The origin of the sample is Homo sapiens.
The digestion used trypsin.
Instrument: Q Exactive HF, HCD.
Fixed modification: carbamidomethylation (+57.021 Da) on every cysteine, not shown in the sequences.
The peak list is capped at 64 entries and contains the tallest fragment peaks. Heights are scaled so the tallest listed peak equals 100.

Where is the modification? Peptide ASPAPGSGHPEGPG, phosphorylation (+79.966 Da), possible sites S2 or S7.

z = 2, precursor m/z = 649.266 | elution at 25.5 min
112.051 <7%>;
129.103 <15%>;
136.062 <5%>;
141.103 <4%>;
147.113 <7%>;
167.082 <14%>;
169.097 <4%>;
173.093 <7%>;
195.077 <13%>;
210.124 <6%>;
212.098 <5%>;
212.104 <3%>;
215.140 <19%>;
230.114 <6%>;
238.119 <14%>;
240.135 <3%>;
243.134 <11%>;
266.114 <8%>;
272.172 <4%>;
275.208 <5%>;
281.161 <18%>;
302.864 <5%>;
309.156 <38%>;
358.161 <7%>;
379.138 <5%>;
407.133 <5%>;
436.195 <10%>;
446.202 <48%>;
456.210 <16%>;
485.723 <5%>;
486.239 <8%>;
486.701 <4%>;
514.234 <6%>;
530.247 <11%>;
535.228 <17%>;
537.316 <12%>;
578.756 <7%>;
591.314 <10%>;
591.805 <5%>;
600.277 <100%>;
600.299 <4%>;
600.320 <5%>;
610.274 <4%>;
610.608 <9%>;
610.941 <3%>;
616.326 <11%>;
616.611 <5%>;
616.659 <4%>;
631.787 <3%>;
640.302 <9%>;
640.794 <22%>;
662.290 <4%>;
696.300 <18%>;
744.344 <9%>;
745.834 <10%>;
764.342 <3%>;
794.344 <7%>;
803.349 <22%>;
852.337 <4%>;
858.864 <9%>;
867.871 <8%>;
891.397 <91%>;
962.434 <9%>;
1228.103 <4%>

ion(s): y10++ at 446.202, y12++ at 530.247 and y10 at 891.397 | fits: S2 | does not fit: S7. With the modification at S2, the peptide reads AS(ph)PAPGSGHPEGPG.

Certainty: 99%
Annotated peaks: y2 = 173.093, y3 = 230.114, y5 = 456.210, y9 = 794.344, y10 = 891.397, y10++ = 446.202, y11 = 962.434, y12++ = 530.247, b4 = 407.133, y3-H2O = 212.104, b3-H3PO4 = 238.119, b4-H3PO4 = 309.156, b9-H3PO4 = 744.344, b11-H3PO4++ = 485.723, b12-H3PO4++ = 514.234, a4 = 379.138, p-H3PO4++ = 600.277, PA-CO internal = 141.103, PA internal = 169.097, PGSGH internal = 436.195